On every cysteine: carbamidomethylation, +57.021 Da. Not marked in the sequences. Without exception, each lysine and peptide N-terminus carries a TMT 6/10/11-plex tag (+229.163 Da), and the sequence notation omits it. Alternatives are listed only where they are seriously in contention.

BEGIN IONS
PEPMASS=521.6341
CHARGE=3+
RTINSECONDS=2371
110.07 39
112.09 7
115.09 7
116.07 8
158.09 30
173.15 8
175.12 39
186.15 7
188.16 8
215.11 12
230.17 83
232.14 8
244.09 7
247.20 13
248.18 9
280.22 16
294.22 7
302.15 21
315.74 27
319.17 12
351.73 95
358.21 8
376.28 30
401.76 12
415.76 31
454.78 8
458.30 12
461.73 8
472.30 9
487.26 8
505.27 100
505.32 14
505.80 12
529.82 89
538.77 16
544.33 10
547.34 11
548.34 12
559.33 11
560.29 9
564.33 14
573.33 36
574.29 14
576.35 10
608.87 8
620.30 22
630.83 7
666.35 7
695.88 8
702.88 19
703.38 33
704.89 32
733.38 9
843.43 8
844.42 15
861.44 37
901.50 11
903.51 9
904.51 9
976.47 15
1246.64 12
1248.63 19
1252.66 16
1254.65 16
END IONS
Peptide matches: {"KDQLDSVSGR": 0.99}
PTMs: only the fixed ones; Error: -1.6 ppm; Bond coverage: 9 of 9; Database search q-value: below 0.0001; From protein: DmX-like protein 2 (Dmxl2, Q8BPN8); Location: 1920-1929; Precursor neutral mass: 1561.880 Da
Explained peaks: 175.12 -> y1 +R; 232.14 -> y2 +G; 319.17 -> y3 +S; 505.27 -> y5 +SV; 620.30 -> y6 +D; 733.38 -> y7 +L; 861.44 -> y8 +Q; 976.47 -> y9 +D; 294.22 -> b1^2 +K; 351.73 -> b2^2 +D; 415.76 -> b3^2 +Q; 472.30 -> b4^2 +L; 529.82 -> b5^2 +D; 573.33 -> b6^2 +S; 158.09 -> y1-NH3; 215.11 -> y2-NH3; 302.15 -> y3-NH3; 487.26 -> y5-H2O; 843.43 -> y8-H2O; 844.42 -> y8-NH3; 564.33 -> b6-H2O^2; 244.09 -> internal DQ; 112.09 -> Imm-R-NH3; 230.17 -> intact tag

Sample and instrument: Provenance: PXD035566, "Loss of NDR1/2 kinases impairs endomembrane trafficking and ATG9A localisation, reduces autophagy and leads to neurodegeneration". Sample origin: Mus musculus. The sample: strain: C57BL/6J background; material: hippocampus; time: postnatal day 20; extract: total proteome (phospho-enrichment flow-through), high-pH reversed-phase fraction; tmt mix: 5 control and 5 Ndr1/2 double knockout hippocampi; fraction: high-pH fraction 4. The digest was prepared with trypsin. Mass spectrometer: Orbitrap Eclipse. Fragmentation method: HCD.